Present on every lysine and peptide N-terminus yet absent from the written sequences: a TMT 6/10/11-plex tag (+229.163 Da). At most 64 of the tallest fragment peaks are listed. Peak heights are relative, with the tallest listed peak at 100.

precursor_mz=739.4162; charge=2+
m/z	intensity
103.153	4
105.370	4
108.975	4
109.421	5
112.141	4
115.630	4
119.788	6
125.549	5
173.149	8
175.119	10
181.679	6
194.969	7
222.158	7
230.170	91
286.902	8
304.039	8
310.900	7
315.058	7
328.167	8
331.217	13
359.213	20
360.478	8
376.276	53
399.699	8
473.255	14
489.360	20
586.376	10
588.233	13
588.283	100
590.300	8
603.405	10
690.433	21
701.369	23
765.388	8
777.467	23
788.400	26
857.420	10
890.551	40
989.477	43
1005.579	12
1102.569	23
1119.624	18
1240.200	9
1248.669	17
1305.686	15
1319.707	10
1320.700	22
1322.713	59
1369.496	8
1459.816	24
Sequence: ENDLSSNIK
Confidence: high
Mods: only the fixed ones; Calculated mass: 1476.8190 Da; Error: -0.8 ppm; Cleavages seen: 8 of 8; Measured neutral mass: 1476.818 Da; Stretches of unproven order: none
Peak assignments: 588.283 = b3, 230.170 = whole tag, 376.276 = y1, 989.477 = b7, 890.551 = y6, 788.400 = b5, 1102.569 = b8, 701.369 = b4, 777.467 = y5, 690.433 = y4, 489.360 = y2, 359.213 = b1, 1119.624 = y8, 473.255 = b2, 331.217 = a1, 1005.579 = y7, 857.420 = b6-H2O, 586.376 = y3-NH3, 603.405 = y3

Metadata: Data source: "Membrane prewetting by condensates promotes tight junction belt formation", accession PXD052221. Species sampled: Canis lupus familiaris. The sample: strain: MDCK-II. Proteins were digested with trypsin. Acquisition was done on Orbitrap Fusion Lumos.